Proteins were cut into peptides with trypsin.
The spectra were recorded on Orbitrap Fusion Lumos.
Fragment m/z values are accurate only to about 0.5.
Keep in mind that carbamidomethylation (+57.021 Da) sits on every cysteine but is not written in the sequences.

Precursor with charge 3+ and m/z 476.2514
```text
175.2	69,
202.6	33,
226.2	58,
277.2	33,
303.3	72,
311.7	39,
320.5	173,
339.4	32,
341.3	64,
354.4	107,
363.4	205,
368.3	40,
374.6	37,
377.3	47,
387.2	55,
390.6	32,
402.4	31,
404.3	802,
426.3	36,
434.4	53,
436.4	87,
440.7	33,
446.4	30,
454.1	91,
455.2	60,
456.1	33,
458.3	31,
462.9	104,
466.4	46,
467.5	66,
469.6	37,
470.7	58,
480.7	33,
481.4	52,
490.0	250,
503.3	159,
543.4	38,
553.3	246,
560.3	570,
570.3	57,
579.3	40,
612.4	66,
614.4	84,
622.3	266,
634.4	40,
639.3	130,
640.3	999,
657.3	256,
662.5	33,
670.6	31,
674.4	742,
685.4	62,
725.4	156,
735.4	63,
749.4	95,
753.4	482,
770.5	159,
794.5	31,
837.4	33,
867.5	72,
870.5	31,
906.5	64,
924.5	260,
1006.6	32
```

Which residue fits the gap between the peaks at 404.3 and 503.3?
The gap amounts to 99.0; the matching residue is valine (V) at residue mass 99.1.

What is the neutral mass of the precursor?
The calculation (m/z − 1.00728) × 3 returns 1425.732 Da.

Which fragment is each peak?
m/z 175.2: y1+
m/z 303.3: y2+
m/z 320.5: b6++
m/z 341.3: b3+
m/z 377.3: b7++
m/z 387.2: y3-NH3+
m/z 404.3: y3+
m/z 434.4: b8++
m/z 454.1: b9-H2O++ or b9-NH3++
m/z 462.9: b9++
m/z 503.3: y4+
m/z 543.4: y5-NH3+
m/z 553.3: b5+
m/z 560.3: y5+
m/z 622.3: y11++ or b6-H2O+
m/z 640.3: b6+
m/z 657.3: y6-NH3+
m/z 670.6: y12++
m/z 674.4: y6+
m/z 725.4: a7+
m/z 735.4: b7-H2O+
m/z 753.4: b7+
m/z 770.5: y7-NH3+
m/z 867.5: b8+
m/z 906.5: b9-H2O+
m/z 924.5: b9+

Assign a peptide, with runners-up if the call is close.
* SPRPDSLNGVTQR, 99%

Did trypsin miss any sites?
Count: 0.

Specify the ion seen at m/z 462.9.
The signal at m/z 462.9 corresponds to b9++, namely the first 9 residues (SPRPDSLNG), charge 2+.

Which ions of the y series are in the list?
y1, y2, y3, y4, y5, y6 and y12.

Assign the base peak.
m/z 640.3 is labelled b6+, which refers to the first 6 residues (SPRPDS), charge 1+.